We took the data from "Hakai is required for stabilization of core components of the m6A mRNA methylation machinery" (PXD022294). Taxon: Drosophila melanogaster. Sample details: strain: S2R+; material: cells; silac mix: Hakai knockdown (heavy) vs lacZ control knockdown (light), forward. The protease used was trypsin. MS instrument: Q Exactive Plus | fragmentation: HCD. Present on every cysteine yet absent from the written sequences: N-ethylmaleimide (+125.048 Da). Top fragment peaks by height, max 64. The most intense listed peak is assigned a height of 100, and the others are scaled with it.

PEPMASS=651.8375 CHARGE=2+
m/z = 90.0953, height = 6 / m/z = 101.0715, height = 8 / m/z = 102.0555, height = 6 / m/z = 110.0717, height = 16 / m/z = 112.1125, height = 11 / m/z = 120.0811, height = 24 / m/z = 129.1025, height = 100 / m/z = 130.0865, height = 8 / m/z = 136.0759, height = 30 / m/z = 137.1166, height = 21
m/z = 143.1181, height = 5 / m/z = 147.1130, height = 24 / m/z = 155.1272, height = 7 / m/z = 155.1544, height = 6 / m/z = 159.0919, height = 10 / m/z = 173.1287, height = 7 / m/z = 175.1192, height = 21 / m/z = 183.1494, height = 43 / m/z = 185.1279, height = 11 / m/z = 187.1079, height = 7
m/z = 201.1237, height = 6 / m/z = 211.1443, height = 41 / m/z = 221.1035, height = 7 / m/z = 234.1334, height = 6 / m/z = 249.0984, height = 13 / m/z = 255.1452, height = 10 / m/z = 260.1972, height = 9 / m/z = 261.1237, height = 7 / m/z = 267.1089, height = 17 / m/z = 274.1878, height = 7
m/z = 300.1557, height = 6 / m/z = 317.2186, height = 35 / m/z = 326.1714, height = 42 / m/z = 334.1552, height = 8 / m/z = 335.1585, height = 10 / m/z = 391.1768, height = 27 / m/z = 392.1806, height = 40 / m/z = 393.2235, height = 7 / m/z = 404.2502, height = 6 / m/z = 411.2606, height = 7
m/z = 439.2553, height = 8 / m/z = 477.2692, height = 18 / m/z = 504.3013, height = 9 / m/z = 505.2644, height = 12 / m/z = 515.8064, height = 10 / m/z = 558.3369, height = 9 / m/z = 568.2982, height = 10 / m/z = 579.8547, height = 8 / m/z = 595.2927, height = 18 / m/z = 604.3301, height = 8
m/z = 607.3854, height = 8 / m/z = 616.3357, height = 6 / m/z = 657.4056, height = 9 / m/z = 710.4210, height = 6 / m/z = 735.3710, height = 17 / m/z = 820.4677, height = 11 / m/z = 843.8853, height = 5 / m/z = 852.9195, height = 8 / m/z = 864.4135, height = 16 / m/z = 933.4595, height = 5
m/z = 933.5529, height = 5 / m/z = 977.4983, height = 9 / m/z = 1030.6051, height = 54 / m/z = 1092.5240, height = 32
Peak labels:
- 147.1130: y1 +K
- 404.2502: y3 +KE
- 604.3301: y5 +AE
- 735.3710: y6 +M
- 864.4135: y7 +E
- 977.4983: y8 +L
- 1092.5240: y9 +D
- 211.1443: b2 +(+26.02)-IA
- 326.1714: b3 +D
- 439.2553: b4 +L
- 568.2982: b5 +E
- 129.1025: y1-H2O
- 130.0865: y1-NH3
- 112.1125: a1
- 183.1494: a2
- 411.2606: a4
- 300.1557: int ADL
- 102.0555: E immonium
Call: (+26.02)-IADLEMAEKEK
Match confidence: 30%
Other candidates: none
Measured neutral mass: 1301.660 Da